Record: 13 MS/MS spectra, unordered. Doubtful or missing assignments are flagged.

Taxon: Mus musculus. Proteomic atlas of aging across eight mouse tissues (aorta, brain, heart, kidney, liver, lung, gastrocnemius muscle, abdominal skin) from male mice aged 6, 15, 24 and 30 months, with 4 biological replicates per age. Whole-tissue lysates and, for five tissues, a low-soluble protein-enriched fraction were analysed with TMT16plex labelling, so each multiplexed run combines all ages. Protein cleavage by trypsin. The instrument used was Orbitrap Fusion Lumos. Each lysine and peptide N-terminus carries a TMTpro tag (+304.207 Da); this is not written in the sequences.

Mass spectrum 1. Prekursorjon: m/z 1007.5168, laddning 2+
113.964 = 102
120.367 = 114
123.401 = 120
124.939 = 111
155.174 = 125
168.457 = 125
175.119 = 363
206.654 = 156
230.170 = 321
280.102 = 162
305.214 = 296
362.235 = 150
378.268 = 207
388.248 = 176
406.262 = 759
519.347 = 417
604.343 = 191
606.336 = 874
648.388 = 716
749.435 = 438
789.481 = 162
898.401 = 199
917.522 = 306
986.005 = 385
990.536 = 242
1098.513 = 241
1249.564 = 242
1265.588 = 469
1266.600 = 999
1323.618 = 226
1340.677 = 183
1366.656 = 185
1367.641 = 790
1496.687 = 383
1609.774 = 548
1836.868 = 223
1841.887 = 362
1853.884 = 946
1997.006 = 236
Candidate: TLETPAAQM(diox)EGFLNR
Assignment confidence: strong
Chemical formula: C80[13C]7H141N21[15N]2O29S; From protein: Spectrin beta chain, non-erythrocytic 1 (Sptbn1, Q62261); Observed mass: 2013.019 Da; Stretches of unproven order: P5-A6, A7-Q8, M9-E10, G11-N14
Fragment assignments: 606.336 (y5); 406.262 (b1); 648.388 (b3); 1265.588 (y11); 749.435 (b4); 519.347 (b2); 175.119 (y1); 917.522 (b6); 305.214 (tag ion); 378.268 (a1); 898.401 (y7); 1366.656 (y12)

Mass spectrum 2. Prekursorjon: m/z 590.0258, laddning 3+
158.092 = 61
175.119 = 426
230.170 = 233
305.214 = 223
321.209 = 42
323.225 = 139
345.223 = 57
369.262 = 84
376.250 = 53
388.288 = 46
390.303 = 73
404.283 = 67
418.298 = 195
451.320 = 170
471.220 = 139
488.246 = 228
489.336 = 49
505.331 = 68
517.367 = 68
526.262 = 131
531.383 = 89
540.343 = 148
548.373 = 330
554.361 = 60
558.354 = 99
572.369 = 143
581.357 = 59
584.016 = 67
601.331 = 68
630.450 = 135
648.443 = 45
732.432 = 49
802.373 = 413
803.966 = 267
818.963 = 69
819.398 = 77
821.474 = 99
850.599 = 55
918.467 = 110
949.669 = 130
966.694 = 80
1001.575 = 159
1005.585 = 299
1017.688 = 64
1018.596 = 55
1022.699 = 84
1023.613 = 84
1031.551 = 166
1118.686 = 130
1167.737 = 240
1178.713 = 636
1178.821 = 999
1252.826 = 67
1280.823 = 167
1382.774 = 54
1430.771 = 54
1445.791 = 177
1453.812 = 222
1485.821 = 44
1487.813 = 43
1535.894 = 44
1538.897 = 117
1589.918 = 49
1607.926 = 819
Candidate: KLVW(diox)IPSER
Assignment confidence: strong
Chemical formula: C69[13C]14H136N16[15N]4O21; From protein: Myosin-10 (Myh10, Q61879); Observed mass: 1767.056 Da; Stretches of unproven order: P6-E8
Fragment assignments: 175.119 (y1); 802.373 (y6-NH3); 1167.737 (b4); 488.246 (y4); 305.214 (tag ion); 1280.823 (b5); 1031.551 (y8); 471.220 (y4-NH3); 949.669 (b3); 918.467 (y7); 369.262 (b1++); 819.398 (y6); 601.331 (y5); 584.016 (precursor-H2O+++); 1252.826 (a5); 158.092 (y1-NH3); 850.599 (b2)

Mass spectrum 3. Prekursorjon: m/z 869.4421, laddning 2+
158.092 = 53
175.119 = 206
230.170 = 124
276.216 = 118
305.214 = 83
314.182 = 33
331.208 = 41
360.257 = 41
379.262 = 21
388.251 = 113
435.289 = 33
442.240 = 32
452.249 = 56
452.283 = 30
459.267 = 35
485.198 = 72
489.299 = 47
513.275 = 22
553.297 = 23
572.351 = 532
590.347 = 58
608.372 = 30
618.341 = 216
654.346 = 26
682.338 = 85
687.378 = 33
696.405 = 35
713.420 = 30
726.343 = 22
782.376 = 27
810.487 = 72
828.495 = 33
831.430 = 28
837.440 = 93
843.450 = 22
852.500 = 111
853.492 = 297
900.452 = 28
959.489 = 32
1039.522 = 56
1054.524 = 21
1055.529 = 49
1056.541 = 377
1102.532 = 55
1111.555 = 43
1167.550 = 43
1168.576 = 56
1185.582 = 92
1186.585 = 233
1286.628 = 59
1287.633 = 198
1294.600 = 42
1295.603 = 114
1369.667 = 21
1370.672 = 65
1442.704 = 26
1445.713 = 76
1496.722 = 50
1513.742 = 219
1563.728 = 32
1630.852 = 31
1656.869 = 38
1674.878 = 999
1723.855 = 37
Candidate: M(ox)TEPGAGSDLQGVR
Assignment confidence: very strong
Chemical formula: C65[13C]7H121N19[15N]2O26S; From protein: Long-chain specific acyl-CoA dehydrogenase, mitochondrial (Acadl, P51174); Observed mass: 1736.870 Da; Termini: one end was not made by the enzyme; Stretches of unproven order: G5-A6, G7-S8, G12-V13
Fragment assignments: 572.351 (y5); 1056.541 (y11); 618.341 (b3-CH4SO); 175.119 (y1); 837.440 (precursor-CH4SO++); 1185.582 (y12); 682.338 (b3); 305.214 (tag ion); 485.198 (int PGAGSD); 1286.628 (y13); 452.249 (b1); 1039.522 (y11-NH3); 1102.532 (b9-CH4SO); 158.092 (y1-NH3); 489.299 (b2-CH4SO); 331.208 (y3); 459.267 (y4); 314.182 (y3-NH3); 687.378 (y6); 442.240 (y4-NH3); 959.489 (y10); 831.430 (y8); 654.346 (a3); 553.297 (b2); 843.450 (b6-CH4SO)

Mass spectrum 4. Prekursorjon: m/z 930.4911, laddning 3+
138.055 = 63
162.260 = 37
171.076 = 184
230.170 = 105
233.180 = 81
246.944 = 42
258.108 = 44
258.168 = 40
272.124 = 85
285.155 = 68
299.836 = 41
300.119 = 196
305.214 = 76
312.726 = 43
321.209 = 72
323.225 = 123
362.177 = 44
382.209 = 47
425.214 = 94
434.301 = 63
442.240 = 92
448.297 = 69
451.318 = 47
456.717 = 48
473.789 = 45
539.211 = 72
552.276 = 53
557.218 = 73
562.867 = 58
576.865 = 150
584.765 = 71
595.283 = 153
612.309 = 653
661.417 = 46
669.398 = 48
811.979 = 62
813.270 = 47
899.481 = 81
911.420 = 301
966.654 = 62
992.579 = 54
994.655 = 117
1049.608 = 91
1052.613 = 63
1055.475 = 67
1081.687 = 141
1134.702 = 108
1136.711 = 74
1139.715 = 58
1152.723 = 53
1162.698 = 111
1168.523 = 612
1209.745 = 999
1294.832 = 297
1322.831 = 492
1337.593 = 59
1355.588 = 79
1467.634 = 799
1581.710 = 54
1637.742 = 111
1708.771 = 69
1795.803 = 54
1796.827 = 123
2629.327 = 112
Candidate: GKTVSAGIP(ox)GEP(ox)GSP(ox)GEP(ox)GPP(ox)GR
Assignment confidence: moderate
Observed mass: 2788.451 Da
Fragment assignments: 1209.745 (b7); 1467.634 (y15); 612.309 (y6); 1168.523 (y12); 1322.831 (b8); 911.420 (y9); 1294.832 (a8); 300.119 (int P(ox)GE); 171.076 (int P(ox)G); 595.283 (y6-NH3); 576.865 (b6++); 1081.687 (b5); 994.655 (b4); 1637.742 (y17); 425.214 (y4-NH3); 442.240 (y4); 305.214 (tag ion); 557.218 (int P(ox)GEP(ox)GS); 584.765 (y12++); 1708.771 (y18); 448.297 (b3++); 1055.475 (y11); 966.654 (a4); 1795.803 (y19); 1152.723 (b6); 362.177 (y7-H2O++); 258.108 (int P(ox)GS)

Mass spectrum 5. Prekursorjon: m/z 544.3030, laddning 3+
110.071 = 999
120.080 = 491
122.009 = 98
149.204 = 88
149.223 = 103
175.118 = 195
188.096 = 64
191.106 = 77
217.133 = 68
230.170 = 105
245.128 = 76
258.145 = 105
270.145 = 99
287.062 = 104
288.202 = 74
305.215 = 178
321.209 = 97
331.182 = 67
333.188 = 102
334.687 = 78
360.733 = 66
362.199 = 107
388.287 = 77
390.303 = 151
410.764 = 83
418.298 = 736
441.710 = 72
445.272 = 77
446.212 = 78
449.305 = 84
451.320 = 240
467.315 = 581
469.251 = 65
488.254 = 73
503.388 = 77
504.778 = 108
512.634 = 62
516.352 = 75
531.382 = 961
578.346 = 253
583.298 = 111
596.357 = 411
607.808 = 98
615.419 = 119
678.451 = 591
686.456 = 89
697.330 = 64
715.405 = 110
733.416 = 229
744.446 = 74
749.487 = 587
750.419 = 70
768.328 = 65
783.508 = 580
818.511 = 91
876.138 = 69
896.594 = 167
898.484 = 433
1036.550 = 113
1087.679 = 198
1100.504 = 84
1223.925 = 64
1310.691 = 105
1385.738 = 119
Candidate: unidentified
Observed mass: 1629.887 Da

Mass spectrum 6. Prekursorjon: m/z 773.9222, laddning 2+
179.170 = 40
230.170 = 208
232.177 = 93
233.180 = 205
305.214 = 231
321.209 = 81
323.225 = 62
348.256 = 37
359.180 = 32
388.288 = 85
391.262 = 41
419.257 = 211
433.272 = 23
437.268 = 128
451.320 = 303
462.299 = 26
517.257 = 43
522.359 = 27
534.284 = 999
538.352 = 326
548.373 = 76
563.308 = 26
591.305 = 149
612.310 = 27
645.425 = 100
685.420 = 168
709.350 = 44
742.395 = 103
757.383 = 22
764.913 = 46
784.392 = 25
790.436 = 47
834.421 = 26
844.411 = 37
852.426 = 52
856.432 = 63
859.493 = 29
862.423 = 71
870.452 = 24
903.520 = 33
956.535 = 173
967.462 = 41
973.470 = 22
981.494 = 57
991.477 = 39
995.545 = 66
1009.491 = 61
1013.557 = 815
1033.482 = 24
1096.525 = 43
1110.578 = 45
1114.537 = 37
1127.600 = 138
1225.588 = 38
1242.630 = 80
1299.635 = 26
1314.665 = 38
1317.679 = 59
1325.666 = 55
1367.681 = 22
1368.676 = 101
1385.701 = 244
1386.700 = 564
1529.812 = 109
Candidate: NN(deam)GPSSFSK
Assignment confidence: very strong
Chemical formula: C55[13C]14H109N13[15N]4O22; From protein: Integrin alpha-V (Itgav, P43406); Observed mass: 1545.830 Da; Stretches of unproven order: P4-S6
Fragment assignments: 534.284 (b2); 1013.557 (y7); 538.352 (y2); 451.320 (y1); 305.214 (tag ion); 419.257 (b1); 956.535 (y6); 685.420 (y3); 591.305 (b3); 862.423 (b6); 995.545 (y7-H2O); 1009.491 (b7); 981.494 (a7); 764.913 (precursor-H2O++); 1110.578 (y8-H2O); 517.257 (b2-NH3); 1096.525 (b8); 391.262 (a1); 991.477 (b7-H2O); 844.411 (b6-H2O); 563.308 (a3); 757.383 (b5-H2O)

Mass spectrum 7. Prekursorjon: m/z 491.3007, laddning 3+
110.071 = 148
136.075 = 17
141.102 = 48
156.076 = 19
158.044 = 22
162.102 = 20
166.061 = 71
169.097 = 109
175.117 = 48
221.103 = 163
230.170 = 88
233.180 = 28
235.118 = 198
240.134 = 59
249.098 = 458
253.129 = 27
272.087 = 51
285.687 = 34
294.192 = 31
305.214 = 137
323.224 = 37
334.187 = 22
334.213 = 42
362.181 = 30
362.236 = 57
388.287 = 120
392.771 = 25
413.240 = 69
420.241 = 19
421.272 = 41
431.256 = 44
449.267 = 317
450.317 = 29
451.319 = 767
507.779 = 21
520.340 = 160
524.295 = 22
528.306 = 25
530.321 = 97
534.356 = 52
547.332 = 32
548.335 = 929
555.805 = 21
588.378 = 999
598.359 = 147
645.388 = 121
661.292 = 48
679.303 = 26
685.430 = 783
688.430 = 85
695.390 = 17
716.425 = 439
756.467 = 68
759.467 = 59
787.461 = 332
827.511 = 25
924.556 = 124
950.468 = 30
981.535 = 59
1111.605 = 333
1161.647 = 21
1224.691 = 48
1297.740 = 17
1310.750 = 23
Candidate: GSVPAAPHK
Assignment confidence: very strong
Chemical formula: C54[13C]14H112N14[15N]4O17; From protein: Microtubule-associated protein 4 (Map4, P27546); Observed mass: 1470.880 Da; Termini: one end was not made by the enzyme; Stretches of unproven order: none
Fragment assignments: 588.378 (y2); 548.335 (b3); 685.430 (y3); 451.319 (y1); 716.425 (b5); 787.461 (b6); 449.267 (b2); 235.118 (int PH); 520.340 (a3); 110.071 (immonium H); 305.214 (tag ion); 924.556 (y6); 645.388 (b4); 169.097 (int PA); 530.321 (b3-H2O); 688.430 (a5); 756.467 (y4); 759.467 (a6); 240.134 (int PAA); 362.236 (b1); 141.102 (int PA-CO); 431.256 (b2-H2O); 421.272 (a2); 827.511 (y5)

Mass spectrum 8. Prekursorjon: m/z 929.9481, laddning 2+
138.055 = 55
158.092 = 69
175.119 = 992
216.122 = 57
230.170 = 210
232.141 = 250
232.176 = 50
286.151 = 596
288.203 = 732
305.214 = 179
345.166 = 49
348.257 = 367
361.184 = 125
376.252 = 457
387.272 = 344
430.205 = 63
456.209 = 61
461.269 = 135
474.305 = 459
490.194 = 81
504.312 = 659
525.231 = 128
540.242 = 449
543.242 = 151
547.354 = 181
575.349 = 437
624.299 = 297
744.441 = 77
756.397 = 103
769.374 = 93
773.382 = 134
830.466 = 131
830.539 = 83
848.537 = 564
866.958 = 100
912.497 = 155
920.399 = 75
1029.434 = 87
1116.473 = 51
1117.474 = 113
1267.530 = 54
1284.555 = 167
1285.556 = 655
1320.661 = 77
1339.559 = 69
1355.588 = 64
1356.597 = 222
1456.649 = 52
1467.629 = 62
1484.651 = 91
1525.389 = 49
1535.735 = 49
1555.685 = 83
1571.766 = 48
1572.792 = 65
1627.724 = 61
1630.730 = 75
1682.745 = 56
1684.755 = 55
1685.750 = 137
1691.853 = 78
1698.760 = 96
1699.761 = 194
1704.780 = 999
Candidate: no peptide assigned
Observed mass: 1857.882 Da

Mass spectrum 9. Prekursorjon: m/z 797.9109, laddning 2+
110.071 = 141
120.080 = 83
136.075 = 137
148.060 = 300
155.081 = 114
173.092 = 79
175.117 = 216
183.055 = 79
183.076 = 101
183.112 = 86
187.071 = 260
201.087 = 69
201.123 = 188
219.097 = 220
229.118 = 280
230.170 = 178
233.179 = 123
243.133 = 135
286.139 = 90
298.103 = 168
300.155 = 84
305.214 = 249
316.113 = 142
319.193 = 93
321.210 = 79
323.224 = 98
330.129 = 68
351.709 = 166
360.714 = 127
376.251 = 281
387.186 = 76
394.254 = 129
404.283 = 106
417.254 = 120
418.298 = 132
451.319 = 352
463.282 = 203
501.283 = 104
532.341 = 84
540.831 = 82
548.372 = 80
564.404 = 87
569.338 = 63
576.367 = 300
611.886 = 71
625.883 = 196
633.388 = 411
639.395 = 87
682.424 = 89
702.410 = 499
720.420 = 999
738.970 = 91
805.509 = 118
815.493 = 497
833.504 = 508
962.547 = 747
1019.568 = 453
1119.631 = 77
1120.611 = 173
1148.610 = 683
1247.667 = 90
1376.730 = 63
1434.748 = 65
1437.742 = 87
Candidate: ASLGSLEGEVEAE
Assignment confidence: very strong
Chemical formula: C61[13C]7H112N14[15N]2O27; From protein: AHNAK nucleoprotein (Ahnak, E9Q616); Observed mass: 1593.807 Da; Termini: one end was not made by the enzyme; Stretches of unproven order: none
Fragment assignments: 720.420 (b5); 962.547 (b7); 1148.610 (b9); 833.504 (b6); 702.410 (b5-H2O); 815.493 (b6-H2O); 1019.568 (b8); 633.388 (b4); 576.367 (b3); 148.060 (y1); 376.251 (b1); 229.118 (int EV); 187.071 (int EG); 305.214 (tag ion); 219.097 (y2); 463.282 (b2); 201.123 (int SL); 1120.611 (a9); 298.103 (int EGE-H2O); 316.113 (int EGE); 243.133 (int LE); 805.509 (a6); 1247.667 (b10); 286.139 (int GEV); 183.112 (int SL-H2O); 300.155 (int LEG); 548.372 (a3); 387.186 (int GSLE); 201.087 (y2-H2O); 330.129 (y3-H2O); 1376.730 (b11)

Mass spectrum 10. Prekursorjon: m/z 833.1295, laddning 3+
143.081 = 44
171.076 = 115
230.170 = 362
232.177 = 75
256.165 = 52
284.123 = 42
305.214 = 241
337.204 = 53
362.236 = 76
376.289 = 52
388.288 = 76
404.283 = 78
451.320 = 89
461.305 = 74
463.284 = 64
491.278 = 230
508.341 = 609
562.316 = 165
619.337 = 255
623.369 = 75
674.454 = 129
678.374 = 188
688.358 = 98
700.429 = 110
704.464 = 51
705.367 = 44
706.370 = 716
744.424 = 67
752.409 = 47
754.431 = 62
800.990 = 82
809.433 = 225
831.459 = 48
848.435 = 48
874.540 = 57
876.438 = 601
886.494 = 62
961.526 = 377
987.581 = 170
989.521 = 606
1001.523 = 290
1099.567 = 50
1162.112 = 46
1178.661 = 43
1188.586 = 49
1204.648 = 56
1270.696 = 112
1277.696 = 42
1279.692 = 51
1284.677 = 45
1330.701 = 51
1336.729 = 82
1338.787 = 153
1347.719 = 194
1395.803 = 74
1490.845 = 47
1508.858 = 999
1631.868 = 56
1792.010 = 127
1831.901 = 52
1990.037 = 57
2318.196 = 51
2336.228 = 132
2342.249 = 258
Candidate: GEAGSP(ox)GIP(ox)GPKGEDGK
Assignment confidence: moderate
Observed mass: 2496.367 Da
Fragment assignments: 1508.858 (y9); 706.370 (b5); 508.341 (y2); 989.521 (b8); 876.438 (b7); 961.526 (a8); 619.337 (b4); 305.214 (tag ion); 491.278 (b2); 809.433 (y5); 678.374 (a5); 562.316 (b3); 1338.787 (y7); 1792.010 (y12); 171.076 (int P(ox)G); 700.429 (int P(ox)GPK); 688.358 (b5-H2O); 451.320 (y1); 362.236 (b1); 623.369 (y3); 1395.803 (y8); 463.284 (a2); 886.494 (int P(ox)GPKGE); 1990.037 (b15); 1490.845 (y9-H2O); 752.409 (y4); 143.081 (int P(ox)G-CO)

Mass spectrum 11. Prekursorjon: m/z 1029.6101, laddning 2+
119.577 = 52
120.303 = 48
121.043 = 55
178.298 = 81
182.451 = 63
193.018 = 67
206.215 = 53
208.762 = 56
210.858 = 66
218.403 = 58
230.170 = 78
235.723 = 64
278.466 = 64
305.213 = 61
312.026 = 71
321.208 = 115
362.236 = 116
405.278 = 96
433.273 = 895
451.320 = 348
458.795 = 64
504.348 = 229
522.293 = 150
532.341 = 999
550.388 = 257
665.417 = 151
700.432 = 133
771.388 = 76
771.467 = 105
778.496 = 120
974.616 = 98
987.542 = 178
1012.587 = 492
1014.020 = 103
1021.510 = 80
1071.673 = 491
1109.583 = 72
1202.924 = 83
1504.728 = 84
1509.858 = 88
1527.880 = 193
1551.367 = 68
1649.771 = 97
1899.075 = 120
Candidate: GAVPAASEPPVLDVK
Assignment confidence: very strong
Chemical formula: C81[13C]14H158N18[15N]4O27; From protein: Cytochrome b-c1 complex subunit Rieske, mitochondrial (Uqcrfs1, Q9CR68); Observed mass: 2057.206 Da; Termini: one end was not made by the enzyme; Stretches of unproven order: P4-A5, S7-E8, P10-V11
Fragment assignments: 532.341 (b3); 433.273 (b2); 1071.673 (y7); 451.320 (y1); 550.388 (y2); 504.348 (a3); 987.542 (b8); 665.417 (y3); 522.293 (int PPVLD); 700.432 (b5); 778.496 (y4); 362.236 (b1); 771.467 (b6); 974.616 (y6); 405.278 (a2); 1509.858 (y12-NH3); 305.213 (tag ion)

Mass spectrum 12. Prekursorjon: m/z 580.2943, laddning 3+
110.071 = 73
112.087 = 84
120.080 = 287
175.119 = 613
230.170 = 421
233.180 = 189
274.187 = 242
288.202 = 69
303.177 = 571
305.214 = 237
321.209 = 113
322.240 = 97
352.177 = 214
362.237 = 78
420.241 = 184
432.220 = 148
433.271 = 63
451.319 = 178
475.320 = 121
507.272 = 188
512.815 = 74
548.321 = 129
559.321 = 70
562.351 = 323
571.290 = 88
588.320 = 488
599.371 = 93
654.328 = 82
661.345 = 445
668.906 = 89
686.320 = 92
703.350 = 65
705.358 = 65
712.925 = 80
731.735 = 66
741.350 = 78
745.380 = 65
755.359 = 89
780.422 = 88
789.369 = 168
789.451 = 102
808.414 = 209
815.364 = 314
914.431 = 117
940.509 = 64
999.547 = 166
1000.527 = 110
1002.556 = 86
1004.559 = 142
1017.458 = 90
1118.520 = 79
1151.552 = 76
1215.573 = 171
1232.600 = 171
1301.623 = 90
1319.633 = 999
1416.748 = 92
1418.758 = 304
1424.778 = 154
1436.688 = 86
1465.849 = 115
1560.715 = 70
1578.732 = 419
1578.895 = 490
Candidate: DSPGFVEDREQR
Assignment confidence: very strong
Chemical formula: C67[13C]7H116N20[15N]2O26; From protein: Complex I assembly factor TIMMDC1, mitochondrial (Timmdc1, Q8BUY5); Observed mass: 1737.861 Da; Termini: one end was not made by the enzyme; Stretches of unproven order: P3-G4, V6-E7
Fragment assignments: 1319.633 (y11); 175.119 (y1); 303.177 (y2); 588.320 (y4); 661.345 (b4); 815.364 (y6-NH3); 120.080 (immonium F); 305.214 (tag ion); 352.177 (y5++); 808.414 (b5); 507.272 (b2); 420.241 (b1); 1232.600 (y10); 1215.573 (y10-NH3); 432.220 (y3); 914.431 (y7-NH3); 686.320 (y5-NH3); 1301.623 (y11-H2O); 780.422 (a5); 571.290 (y4-NH3); 1436.688 (b10); 112.087 (immonium R-NH3); 654.328 (b9++); 1118.520 (y9-NH3); 1151.552 (b8); 703.350 (y5)

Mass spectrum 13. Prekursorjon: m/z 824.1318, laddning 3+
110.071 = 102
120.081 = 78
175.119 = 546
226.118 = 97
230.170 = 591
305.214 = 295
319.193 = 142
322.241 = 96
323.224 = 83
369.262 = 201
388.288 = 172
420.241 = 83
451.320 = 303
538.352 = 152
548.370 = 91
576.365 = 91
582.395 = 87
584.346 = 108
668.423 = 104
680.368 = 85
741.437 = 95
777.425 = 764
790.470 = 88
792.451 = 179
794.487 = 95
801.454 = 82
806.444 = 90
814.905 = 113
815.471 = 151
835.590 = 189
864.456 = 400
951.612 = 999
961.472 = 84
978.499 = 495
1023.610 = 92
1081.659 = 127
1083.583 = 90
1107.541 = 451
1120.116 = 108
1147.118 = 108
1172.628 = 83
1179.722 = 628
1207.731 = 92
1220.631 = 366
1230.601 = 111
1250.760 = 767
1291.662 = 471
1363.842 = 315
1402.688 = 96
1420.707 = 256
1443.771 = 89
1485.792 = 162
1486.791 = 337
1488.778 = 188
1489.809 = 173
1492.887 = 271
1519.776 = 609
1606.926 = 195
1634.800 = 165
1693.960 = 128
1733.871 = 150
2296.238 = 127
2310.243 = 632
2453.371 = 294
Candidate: KVDVEALENSPGATYIR
Assignment confidence: very strong
Chemical formula: C97[13C]14H182N24[15N]4O34; From protein: Signal recognition particle subunit SRP72 (Srp72, F8VQC1); Observed mass: 2469.374 Da; Termini: one end was not made by the enzyme; Stretches of unproven order: G12-I16
Fragment assignments: 951.612 (b3); 1250.760 (b6); 777.425 (y7); 1179.722 (b5); 1519.776 (y14); 175.119 (y1); 978.499 (y9); 1291.662 (y12); 1107.541 (y10); 864.456 (y8); 1220.631 (y11); 1363.842 (b7); 305.214 (tag ion); 1492.887 (b8); 1420.707 (y13); 369.262 (b1++); 1606.926 (b9); 1634.800 (y15); 1733.871 (y16); 1693.960 (b10); 226.118 (int PGA); 1402.688 (y13-H2O); 1083.583 (b15-NH3++); 680.368 (y6); 961.472 (y9-NH3)